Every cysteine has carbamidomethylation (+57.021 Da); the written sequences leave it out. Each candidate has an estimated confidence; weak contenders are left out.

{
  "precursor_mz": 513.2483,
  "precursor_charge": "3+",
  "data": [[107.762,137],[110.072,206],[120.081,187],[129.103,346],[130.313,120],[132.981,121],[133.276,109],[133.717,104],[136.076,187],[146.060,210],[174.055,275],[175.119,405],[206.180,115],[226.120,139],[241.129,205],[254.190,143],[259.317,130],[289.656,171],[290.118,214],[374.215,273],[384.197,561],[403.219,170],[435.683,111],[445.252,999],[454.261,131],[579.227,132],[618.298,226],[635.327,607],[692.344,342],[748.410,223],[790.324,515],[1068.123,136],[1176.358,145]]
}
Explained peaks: none
Match: unidentified
Precursor neutral mass: 1536.723 Da

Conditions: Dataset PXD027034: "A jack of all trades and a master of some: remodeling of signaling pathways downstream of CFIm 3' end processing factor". Source species: Homo sapiens. Sample conditions: material: cultured cells (cell line). Recorded on Q Exactive HF.